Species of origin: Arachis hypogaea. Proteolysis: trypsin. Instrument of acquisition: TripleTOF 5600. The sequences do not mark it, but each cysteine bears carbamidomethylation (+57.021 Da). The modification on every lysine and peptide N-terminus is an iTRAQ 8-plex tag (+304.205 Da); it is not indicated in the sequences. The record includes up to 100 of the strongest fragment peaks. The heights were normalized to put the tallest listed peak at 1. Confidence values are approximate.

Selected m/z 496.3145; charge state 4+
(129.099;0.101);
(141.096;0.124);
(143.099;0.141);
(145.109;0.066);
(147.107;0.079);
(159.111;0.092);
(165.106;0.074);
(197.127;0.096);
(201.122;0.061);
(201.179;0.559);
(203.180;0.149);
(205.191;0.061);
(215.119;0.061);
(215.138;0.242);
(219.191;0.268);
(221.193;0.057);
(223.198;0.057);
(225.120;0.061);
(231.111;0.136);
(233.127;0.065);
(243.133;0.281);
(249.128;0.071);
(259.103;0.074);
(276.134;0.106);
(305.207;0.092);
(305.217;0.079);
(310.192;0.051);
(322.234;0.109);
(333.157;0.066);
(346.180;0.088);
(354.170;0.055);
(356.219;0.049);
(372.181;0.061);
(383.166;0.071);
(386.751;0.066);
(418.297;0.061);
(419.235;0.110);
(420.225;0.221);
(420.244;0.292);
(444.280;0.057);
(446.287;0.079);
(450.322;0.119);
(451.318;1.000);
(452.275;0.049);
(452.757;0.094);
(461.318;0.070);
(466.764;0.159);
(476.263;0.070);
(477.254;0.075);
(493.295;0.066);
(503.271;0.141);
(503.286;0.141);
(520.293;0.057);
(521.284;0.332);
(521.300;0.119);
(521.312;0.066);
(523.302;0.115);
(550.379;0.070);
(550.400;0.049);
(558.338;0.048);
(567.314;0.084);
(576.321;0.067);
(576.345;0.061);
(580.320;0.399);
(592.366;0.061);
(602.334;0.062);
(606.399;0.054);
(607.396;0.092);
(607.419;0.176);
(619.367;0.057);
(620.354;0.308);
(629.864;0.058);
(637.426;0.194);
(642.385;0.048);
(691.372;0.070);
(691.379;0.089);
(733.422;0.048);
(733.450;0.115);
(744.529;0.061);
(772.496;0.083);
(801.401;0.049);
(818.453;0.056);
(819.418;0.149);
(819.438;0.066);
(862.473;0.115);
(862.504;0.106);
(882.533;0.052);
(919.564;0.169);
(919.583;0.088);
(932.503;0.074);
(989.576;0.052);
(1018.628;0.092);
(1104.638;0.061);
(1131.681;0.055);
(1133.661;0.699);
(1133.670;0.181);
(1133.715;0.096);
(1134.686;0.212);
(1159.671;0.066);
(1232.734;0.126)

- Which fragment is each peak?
  451.318  y1
550.379  y2
637.426  y3
461.318  b1
772.496  b4
386.751  b4++
919.564  b5
1018.628  b6
1133.661  b7
1232.734  b8
642.385  b3-NH3
558.338  b7-H2O++

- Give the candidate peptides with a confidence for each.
  RPTLFVDVLSVK
P(correct): 99%
Other possibilities: none

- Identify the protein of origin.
  Prephenate dehydrogenase (PDH, A0A217FAR5), residues 91 to 102; it is shared, with other genes numbering 1.

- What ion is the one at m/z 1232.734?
  m/z 1232.734 is labelled b8, which refers to the first 8 residues (RPTLFVDV), charge 1+.

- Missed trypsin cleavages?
  None present.

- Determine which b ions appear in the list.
  b1, b4, b5, b6, b7 and b8.